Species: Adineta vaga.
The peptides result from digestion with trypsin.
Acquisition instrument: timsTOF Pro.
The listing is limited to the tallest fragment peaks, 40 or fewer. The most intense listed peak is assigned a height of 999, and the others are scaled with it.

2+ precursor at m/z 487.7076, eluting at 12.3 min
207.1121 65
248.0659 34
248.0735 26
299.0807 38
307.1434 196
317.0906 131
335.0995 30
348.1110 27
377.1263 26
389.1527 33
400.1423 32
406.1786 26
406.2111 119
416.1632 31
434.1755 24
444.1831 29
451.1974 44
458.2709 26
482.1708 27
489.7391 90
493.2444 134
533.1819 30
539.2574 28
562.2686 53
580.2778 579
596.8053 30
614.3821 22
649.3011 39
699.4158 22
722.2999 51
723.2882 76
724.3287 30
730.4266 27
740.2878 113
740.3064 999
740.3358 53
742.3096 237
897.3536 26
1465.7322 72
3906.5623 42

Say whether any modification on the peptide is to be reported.
Yes. The peptide carries the following: carbamidomethylation on C3 and carbamidomethylation on C7.

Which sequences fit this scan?
SFC[Carbamidomethyl]SSVC[Carbamidomethyl]K, firm

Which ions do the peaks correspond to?
y(6) (740.3064), y(5) (580.2778), y(2) (307.1434), y(4) (493.2444), internal C[Carbamidomethyl]SS-H2O (317.0906), y(3) (406.2111), a(2) (207.1121), y(5)-H2O (562.2686), y(6)-H2O (722.2999), internal C[Carbamidomethyl]SS (335.0995), b(4) (482.1708), b(3)-H2O (377.1263)

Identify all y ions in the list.
y2, y3, y4, y5 and y6.